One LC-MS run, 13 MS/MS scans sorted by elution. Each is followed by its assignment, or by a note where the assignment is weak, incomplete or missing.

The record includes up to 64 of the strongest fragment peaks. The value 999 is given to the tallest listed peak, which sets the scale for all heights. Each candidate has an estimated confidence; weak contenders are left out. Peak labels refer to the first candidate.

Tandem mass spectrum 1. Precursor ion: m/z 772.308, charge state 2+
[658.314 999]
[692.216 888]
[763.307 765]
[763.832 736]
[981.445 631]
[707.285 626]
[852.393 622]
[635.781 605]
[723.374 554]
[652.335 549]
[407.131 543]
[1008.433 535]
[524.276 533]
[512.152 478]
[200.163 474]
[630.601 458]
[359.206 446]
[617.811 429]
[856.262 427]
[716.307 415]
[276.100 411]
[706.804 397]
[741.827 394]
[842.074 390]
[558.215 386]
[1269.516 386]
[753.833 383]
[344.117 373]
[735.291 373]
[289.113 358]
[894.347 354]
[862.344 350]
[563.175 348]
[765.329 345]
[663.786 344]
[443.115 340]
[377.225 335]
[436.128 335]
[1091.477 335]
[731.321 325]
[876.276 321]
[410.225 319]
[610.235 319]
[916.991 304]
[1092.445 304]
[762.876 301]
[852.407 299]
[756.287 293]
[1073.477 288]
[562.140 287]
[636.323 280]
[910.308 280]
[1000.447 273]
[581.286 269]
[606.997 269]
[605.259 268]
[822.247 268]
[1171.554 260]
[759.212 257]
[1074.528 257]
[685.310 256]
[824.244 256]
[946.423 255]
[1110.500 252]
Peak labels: 524.276 [y4], 652.335 [y5 +Q], 723.374 [y6 +A], 852.407 [y7 +E], 563.175 [b4], 692.216 [b5 +E], 763.307 [precursor-H2O++]
Putative IDs:
1) [Carbamidomethyl]-GC[Carbamidomethyl]C[Carbamidomethyl]QEEAQFETK [unlikely]

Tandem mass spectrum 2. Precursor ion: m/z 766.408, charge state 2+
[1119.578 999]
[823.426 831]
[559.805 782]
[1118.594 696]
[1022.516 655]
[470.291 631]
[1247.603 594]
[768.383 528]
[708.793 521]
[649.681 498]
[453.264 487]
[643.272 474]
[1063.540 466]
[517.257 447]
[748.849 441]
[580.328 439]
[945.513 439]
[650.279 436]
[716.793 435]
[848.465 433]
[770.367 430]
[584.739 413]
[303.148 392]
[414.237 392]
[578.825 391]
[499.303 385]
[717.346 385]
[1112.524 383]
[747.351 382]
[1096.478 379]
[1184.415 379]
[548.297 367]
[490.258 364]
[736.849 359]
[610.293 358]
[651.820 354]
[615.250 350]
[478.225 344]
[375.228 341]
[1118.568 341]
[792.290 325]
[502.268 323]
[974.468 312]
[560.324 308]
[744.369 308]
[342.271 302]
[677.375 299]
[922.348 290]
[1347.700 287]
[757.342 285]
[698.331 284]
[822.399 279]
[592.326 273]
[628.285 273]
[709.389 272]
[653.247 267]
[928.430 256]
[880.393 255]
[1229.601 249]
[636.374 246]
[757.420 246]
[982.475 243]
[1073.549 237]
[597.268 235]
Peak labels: no assignments
Putative IDs: no confident match

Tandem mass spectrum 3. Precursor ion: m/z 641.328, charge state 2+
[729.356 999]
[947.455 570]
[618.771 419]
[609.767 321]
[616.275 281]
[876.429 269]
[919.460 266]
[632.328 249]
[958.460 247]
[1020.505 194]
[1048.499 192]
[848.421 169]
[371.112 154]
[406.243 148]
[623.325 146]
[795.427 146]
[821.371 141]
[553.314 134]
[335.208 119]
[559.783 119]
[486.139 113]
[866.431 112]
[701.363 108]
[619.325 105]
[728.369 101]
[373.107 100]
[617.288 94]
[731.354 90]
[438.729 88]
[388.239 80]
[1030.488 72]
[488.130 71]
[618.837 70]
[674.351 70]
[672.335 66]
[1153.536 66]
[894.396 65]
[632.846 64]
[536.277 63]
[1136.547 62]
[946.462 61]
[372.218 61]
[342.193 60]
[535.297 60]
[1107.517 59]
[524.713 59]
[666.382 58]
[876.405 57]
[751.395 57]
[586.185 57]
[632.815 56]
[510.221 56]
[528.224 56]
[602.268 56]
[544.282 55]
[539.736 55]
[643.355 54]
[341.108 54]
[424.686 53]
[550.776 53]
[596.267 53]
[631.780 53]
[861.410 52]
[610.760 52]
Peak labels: 666.382 [y6], 795.427 [y7 +E], 616.275 [b5], 729.356 [b6 +I], 876.429 [b7 +F], 947.455 [b8 +A], 1048.499 [b9 +T], 535.297 [y5-H2O], 536.277 [y5-NH3], 1136.547 [y10-NH3], 1030.488 [b9-H2O], 701.363 [a6], 919.460 [a8], 632.328 [precursor-H2O++], 632.815 [precursor-NH3++]
Putative IDs:
1) [Carbamidomethyl]-ASRDEIFATSK [possible]
2) ASRD[Carbamidomethyl]EIFATSK [unlikely]
These differ only in where the modification sits.

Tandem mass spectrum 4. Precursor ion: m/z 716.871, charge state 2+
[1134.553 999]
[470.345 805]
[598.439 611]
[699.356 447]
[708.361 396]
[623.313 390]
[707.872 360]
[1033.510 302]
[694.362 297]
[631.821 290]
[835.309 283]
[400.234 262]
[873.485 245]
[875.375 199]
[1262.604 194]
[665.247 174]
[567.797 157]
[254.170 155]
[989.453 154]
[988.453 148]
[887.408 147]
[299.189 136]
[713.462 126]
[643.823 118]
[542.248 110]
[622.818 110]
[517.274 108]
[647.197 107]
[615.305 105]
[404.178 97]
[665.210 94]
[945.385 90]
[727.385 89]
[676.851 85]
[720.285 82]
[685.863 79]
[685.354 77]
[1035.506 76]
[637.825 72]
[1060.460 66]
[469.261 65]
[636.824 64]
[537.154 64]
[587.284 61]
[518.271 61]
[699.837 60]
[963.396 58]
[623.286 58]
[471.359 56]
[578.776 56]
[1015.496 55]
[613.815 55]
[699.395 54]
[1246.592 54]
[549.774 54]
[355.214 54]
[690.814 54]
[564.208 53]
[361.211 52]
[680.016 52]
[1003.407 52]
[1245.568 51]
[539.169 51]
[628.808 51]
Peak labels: 470.345 [y4], 598.439 [y5 +K], 713.462 [y6 +D], 873.485 [y7 +C[Carbamidomethyl]], 1033.510 [y8 +C[Carbamidomethyl]], 517.274 [y8++], 1134.553 [y9 +T], 567.797 [y9++], 1262.604 [y10 +Q], 631.821 [y10++], 720.285 [b5], 835.309 [b6 +D], 963.396 [b7 +K], 1060.460 [b8 +P], 587.284 [b9++ +L], 643.823 [b10++ +L], 1015.496 [y8-H2O], 622.818 [y10-H2O++], 623.313 [y10-NH3++], 542.248 [b4-H2O], 945.385 [b7-H2O], 707.872 [precursor-H2O++], 708.361 [precursor-NH3++]
Putative IDs:
1) [Carbamidomethyl]-LQTC[Carbamidomethyl]C[Carbamidomethyl]DKPLLK [probable]

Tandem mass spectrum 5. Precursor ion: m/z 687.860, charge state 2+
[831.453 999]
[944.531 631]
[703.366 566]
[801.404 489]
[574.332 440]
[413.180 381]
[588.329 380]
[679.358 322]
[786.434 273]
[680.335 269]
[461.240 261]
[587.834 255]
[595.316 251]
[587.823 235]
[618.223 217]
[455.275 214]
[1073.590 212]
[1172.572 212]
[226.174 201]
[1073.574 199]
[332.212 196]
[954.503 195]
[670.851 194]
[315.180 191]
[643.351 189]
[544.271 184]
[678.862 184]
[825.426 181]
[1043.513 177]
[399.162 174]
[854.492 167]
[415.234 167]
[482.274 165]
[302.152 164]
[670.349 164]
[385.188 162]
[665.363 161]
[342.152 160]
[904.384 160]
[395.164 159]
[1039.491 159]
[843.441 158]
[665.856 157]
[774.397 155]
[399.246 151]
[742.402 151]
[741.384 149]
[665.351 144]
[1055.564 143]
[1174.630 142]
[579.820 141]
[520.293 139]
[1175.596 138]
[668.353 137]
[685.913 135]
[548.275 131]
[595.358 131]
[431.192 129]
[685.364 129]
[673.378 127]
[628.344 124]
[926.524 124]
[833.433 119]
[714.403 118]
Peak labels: 461.240 [y3 +E[Carbamidomethyl]QK], 574.332 [y4 +L], 703.366 [y5 +E], 831.453 [y6 +K], 944.531 [y7 +L], 1073.590 [y8 +E], 1174.630 [y9 +T], 587.823 [y9++], 544.271 [b5], 801.404 [b7 +KE], 685.364 [y5-H2O], 926.524 [y7-H2O], 1055.564 [y8-H2O], 643.351 [y10-H2O++], 678.862 [precursor-H2O++], 679.358 [precursor-NH3++]
Putative IDs:
1) AETELKELE[Carbamidomethyl]QK [likely]

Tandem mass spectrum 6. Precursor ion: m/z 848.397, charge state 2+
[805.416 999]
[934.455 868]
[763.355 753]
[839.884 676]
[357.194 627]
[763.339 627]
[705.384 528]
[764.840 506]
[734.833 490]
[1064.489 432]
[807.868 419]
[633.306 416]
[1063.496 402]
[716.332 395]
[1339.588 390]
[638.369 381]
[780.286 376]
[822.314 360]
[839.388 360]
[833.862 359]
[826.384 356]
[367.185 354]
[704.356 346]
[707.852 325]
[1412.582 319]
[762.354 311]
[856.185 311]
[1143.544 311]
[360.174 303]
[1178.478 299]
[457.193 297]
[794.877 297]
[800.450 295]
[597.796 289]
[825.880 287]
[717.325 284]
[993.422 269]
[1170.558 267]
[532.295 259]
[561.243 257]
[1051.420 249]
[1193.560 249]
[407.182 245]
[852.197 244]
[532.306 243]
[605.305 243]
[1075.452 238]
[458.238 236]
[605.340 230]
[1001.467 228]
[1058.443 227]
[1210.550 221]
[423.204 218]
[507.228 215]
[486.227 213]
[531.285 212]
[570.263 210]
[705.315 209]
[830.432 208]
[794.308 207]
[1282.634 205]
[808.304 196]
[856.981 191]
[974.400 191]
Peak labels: 704.356 [y6], 805.416 [y7 +T], 934.455 [y8 +E], 1063.496 [y9 +E], 1210.550 [y10 +F], 1339.588 [y11 +E], 734.833 [y12++ +E], 763.339 [y13++ +G], 486.227 [b4], 1193.560 [y10-NH3], 974.400 [b8-H2O], 1075.452 [b9-H2O], 839.388 [precursor-H2O++], 839.884 [precursor-NH3++]
Putative IDs:
1) [Carbamidomethyl]-LGEEFEETTADNRK [likely]

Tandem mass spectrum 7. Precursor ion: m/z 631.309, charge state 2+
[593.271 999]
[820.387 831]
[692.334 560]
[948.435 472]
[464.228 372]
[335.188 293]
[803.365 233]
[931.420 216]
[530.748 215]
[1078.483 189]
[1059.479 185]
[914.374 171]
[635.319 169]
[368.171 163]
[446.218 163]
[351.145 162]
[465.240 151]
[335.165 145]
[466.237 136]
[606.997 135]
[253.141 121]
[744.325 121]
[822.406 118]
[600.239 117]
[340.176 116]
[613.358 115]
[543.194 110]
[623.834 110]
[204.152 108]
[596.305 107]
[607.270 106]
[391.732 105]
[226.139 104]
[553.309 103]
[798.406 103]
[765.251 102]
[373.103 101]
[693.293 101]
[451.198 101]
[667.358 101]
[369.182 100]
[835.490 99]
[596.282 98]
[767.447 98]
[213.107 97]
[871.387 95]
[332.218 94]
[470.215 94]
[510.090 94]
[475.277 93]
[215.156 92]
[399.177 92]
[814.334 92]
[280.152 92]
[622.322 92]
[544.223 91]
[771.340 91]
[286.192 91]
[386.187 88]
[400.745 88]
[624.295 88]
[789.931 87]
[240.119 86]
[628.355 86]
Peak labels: 464.228 [y3 +EM[Carbamidomethyl]K], 593.271 [y4 +E], 692.334 [y5 +V], 820.387 [y6 +Q], 948.435 [y7 +Q], 798.406 [b7], 446.218 [y3-H2O], 803.365 [y6-NH3], 931.420 [y7-NH3], 1059.479 [y8-H2O], 530.748 [y8-NH3++]
Putative IDs:
1) ALEQQVEEM[Carbamidomethyl]K [possible]
2) ALEQQVEE[Carbamidomethyl]MK [unlikely]
These differ only in where the modification sits.

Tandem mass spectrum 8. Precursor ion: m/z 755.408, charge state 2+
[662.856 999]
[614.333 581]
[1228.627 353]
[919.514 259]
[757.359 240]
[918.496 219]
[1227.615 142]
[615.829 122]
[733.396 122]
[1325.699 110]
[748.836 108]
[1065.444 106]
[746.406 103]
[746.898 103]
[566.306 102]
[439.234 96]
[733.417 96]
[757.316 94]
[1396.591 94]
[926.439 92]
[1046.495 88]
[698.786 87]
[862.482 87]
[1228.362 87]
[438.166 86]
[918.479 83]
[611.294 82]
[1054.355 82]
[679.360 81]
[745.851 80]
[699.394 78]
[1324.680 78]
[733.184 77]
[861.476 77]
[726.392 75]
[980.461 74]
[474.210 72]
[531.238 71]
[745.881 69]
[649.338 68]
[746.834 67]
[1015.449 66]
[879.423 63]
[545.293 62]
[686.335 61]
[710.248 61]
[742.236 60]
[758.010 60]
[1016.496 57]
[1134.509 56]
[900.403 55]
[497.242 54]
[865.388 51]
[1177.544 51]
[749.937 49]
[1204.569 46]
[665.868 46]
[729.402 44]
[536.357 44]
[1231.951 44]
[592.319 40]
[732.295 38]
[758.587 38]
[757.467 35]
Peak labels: no assignments
Putative IDs: unknown

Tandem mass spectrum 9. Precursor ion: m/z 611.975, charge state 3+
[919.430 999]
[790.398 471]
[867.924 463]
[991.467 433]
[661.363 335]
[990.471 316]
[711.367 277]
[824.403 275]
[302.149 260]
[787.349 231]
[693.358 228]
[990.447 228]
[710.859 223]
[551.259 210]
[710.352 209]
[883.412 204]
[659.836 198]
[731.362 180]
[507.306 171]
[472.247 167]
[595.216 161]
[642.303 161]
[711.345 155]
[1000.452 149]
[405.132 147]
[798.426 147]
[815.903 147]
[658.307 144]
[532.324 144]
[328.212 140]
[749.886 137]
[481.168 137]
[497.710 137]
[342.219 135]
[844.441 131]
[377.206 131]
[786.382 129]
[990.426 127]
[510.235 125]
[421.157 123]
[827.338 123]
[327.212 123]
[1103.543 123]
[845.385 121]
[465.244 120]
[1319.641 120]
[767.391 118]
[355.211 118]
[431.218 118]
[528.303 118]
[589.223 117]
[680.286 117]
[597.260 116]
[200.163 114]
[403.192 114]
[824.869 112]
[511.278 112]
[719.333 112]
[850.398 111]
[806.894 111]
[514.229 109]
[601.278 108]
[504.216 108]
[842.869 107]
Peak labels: 661.363 [y5], 790.398 [y6 +E], 919.430 [y7 +E], 990.471 [y8 +A], 1103.543 [y9 +L], 659.836 [y11++ +TN], 710.352 [y12++ +T], 824.403 [y14++ +DL], 867.924 [y15++ +S], 731.362 [b7], 844.441 [b8 +L], 815.903 [y14-NH3++], 710.859 [y12++ M+1]
Putative IDs:
1) VSDLTTNLAEEEE[Carbamidomethyl]KAK [unlikely]
2) VSDLTTNLAEEE[Carbamidomethyl]EKAK [unlikely]
3) VSDLTTNLAEEEEK[Carbamidomethyl]AK [unlikely]
These differ only in where the modification sits.

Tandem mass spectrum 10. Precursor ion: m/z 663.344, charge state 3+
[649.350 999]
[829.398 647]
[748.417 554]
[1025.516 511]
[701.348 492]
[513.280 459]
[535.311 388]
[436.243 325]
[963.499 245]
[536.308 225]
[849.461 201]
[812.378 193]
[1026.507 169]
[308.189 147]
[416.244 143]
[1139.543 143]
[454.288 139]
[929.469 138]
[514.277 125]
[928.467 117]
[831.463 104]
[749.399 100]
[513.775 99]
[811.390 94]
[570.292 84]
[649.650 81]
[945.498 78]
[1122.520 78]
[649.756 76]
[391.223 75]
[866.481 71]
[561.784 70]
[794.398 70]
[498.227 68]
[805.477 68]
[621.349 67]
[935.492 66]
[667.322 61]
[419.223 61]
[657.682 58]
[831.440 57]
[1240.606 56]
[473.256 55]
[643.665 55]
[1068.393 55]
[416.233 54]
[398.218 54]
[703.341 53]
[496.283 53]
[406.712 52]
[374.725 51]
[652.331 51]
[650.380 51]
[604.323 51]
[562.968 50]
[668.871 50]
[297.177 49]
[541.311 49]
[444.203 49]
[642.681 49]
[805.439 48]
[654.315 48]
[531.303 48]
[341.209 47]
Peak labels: 541.311 [y5], 701.348 [y6 +C[Carbamidomethyl]], 829.398 [y7 +Q], 928.467 [y8 +V], 1025.516 [y9 +P], 1139.543 [y10 +N], 570.292 [y10++], 1240.606 [y11 +T], 649.350 [b5], 748.417 [b6 +V], 849.461 [b7 +T], 963.499 [b8 +N], 811.390 [y7-H2O], 812.378 [y7-NH3], 1122.520 [y10-NH3], 831.440 [b7-H2O], 416.233 [b7-H2O++], 945.498 [b8-H2O], 473.256 [b8-H2O++], 621.349 [a5]
Putative IDs:
1) [Carbamidomethyl]-HLQVNVTNPVQC[Carbamidomethyl]SLHGK [unlikely]
2) H[Carbamidomethyl]LQVNVTNPVQC[Carbamidomethyl]SLHGK [unlikely]
These differ only in where the modification sits.

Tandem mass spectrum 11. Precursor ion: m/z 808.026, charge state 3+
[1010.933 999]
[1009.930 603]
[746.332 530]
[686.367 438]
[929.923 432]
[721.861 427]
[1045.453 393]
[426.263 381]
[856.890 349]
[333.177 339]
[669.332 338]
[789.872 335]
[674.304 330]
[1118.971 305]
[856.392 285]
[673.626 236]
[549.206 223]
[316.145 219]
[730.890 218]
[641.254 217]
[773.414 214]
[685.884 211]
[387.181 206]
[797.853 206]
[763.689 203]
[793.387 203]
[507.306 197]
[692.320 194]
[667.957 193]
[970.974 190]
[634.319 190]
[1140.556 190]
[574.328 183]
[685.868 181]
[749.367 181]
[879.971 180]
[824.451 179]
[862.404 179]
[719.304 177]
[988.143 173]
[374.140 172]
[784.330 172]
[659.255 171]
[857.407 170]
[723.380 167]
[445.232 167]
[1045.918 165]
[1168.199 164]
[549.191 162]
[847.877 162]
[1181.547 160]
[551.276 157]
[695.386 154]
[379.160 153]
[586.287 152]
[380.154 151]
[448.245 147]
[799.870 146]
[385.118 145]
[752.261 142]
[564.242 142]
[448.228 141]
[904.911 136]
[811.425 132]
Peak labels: 669.332 [y5], 634.319 [y10++], 856.392 [y14++], 929.923 [y15++ +F], 1009.930 [y16++ +C[Carbamidomethyl]], 1045.453 [y17++ +A], 1118.971 [y18++ +F], 746.332 [y18+++], 789.872 [y13-H2O++], 847.877 [y14-NH3++], 856.890 [y14++ M+1]
Putative IDs:
1) NAFAC[Carbamidomethyl]FDEEASGFIH[Carbamidomethyl]EDHLR [unlikely]

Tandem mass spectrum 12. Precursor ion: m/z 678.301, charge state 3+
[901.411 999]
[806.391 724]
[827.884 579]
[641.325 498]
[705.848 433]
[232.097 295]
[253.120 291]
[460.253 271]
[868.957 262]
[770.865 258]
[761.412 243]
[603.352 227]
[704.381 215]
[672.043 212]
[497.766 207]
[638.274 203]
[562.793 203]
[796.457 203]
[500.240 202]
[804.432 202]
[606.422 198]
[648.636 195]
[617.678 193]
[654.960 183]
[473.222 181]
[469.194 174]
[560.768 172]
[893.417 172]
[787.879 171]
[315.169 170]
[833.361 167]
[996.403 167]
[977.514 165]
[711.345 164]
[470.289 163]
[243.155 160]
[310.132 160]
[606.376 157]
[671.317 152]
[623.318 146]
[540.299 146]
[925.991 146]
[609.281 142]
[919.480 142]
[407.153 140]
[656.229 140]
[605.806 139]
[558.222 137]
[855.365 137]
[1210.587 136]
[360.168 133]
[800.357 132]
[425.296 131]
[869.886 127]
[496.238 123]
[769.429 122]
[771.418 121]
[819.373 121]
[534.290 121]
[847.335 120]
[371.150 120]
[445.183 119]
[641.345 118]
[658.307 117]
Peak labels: 540.299 [y4], 806.391 [y6 +HE], 919.480 [y7 +I], 605.806 [y10++ +SGF], 641.325 [y11++ +A], 705.848 [y12++ +E], 827.884 [y14++ +DE], 901.411 [y15++ +F], 819.373 [y14-NH3++]
Putative IDs:
1) AC[Carbamidomethyl]FDEEASGFIHEDHLR [confident]

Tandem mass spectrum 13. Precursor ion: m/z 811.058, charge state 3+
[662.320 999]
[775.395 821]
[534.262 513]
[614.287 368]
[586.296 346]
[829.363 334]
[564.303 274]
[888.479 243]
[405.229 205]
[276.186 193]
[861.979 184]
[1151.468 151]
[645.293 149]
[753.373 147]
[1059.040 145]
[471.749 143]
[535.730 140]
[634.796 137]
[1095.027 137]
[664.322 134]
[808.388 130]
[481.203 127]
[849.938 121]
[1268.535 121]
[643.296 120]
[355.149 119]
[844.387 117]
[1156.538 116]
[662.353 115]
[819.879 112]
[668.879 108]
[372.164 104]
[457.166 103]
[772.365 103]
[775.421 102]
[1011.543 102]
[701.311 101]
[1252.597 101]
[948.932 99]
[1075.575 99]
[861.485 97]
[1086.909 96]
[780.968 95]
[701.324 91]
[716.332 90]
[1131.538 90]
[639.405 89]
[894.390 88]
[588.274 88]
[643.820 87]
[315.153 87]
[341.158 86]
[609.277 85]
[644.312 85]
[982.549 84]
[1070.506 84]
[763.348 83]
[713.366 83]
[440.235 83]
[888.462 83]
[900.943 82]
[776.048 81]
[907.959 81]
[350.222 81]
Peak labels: 534.262 [y4], 662.320 [y5 +Q], 775.395 [y6 +L], 888.479 [y7 +L], 1059.040 [y18++], 614.287 [b6], 701.311 [b7 +S], 829.363 [b8 +Q], 1070.506 [b10 +LQ], 644.312 [y5-H2O], 645.293 [y5-NH3], 900.943 [y15-NH3++]
Putative IDs:
1) [Carbamidomethyl]-DAAGLESQLQDTQELLQEETR [unlikely]

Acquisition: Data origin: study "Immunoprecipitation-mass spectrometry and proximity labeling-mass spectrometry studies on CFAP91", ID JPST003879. The origin of the sample is Mus musculus. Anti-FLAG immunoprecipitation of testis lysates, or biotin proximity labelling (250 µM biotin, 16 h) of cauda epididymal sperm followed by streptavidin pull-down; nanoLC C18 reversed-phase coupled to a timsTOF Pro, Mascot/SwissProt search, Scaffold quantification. Digestion protease: trypsin.